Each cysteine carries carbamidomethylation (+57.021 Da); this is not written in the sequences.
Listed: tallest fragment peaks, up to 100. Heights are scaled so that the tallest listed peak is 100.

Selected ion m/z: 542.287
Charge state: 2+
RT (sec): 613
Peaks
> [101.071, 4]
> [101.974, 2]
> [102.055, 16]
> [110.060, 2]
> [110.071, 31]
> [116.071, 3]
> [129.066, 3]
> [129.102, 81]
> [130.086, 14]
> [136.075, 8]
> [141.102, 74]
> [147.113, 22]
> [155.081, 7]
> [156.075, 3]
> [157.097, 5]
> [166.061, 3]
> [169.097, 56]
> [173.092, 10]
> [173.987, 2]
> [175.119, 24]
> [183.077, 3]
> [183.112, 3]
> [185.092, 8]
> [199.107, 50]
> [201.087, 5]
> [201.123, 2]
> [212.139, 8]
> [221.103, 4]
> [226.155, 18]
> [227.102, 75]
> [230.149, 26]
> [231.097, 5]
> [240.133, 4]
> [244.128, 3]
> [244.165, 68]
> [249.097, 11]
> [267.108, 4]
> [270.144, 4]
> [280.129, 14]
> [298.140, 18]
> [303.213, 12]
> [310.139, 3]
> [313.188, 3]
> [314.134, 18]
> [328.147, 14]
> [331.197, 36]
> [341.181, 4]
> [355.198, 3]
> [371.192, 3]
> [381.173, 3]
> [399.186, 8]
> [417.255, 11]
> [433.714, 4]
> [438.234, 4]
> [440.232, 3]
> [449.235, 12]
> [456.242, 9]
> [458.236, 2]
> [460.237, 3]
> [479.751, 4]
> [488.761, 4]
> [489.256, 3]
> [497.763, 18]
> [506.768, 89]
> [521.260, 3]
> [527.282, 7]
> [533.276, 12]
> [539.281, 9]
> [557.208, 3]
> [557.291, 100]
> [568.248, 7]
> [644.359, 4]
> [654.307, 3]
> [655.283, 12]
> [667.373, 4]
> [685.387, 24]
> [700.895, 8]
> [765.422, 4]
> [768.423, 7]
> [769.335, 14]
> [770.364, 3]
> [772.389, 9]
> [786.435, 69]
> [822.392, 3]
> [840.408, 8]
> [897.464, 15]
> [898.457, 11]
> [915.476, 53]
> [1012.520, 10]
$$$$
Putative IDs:
* KTPEASPEPK	very likely
Bonds covered: 5 of 9 | Measured neutral mass: 1082.559 Da | Order not shown by the fragments: K1-T2, P3-E4, S6-E8
Labelled peaks: y(5) 557.291 | y(1)-H2O 129.102 | y(2) 244.165 | b(2) 230.149 | y(1) 147.113 | PEA internal 298.140 | SPE internal 314.134 | y(2)-H2O 226.155 | imm. E 102.055 | y(1)-NH3 130.086 | TPE internal 328.147 | PEA-H2O internal 280.129 | parent-H2O^2 533.276 | y(5)-H2O 539.281 | b(4) 456.242 | b(8) 840.408 | TPEA internal 399.186 | b(2)-H2O 212.139 | b(5) 527.282 | y(5)-H2O^2 270.144 | b(4)-H2O 438.234 | TPE-H2O internal 310.139 | b(8)-H2O 822.392 | y(3)-H2O 355.198

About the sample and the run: Cleaved with trypsin. Instrument: Q Exactive HF, HCD.